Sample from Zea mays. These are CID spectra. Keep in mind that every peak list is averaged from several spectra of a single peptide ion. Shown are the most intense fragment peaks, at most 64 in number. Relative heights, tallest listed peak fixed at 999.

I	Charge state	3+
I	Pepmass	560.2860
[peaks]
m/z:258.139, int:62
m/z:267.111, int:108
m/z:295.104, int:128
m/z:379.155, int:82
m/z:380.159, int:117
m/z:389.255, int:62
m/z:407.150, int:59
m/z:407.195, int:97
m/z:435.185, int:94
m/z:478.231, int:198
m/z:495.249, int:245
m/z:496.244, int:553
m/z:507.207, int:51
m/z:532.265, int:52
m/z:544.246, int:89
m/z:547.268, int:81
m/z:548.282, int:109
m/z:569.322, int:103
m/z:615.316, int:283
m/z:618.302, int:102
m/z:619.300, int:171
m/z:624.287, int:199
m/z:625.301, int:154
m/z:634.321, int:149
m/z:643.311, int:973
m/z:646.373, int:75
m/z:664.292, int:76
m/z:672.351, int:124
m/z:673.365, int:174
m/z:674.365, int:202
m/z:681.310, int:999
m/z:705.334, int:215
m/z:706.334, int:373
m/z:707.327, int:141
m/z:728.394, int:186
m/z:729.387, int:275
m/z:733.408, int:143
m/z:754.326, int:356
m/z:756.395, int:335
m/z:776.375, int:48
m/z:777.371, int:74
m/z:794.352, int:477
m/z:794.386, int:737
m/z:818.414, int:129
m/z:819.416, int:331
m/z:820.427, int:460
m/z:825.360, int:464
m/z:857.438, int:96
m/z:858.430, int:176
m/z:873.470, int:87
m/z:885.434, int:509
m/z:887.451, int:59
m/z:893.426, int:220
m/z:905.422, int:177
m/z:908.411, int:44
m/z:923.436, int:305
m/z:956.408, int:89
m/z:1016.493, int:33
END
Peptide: HVSTAFLELGEGYQK
Confidence: near certain, 99%
PTMs: none
Elemental formula: C76H115N19O24
Calculated monoisotopic mass: 1677.8362 Da
Backbone bonds with an ion: 7 of 14
Order not fixed by the main ion series: H1-A5, G12-K15
Annotated peaks: y4 at 495.249, y5 +E at 624.287, y6 +G at 681.310, y7 +L at 794.386, y8 +E at 923.436, b5 at 496.244, b6 +F at 643.311, b7 +L at 756.395, b8 +E at 885.434, y2-NH3 at 258.139, y7-NH3 at 777.371, y8-H2O at 905.422, y11-NH3^2 at 619.300, b4-H2O at 407.195, b5-H2O at 478.231, b6-H2O at 625.301, a6 at 615.316, a7 at 728.394, a8 at 857.438, internal-GEGY at 407.150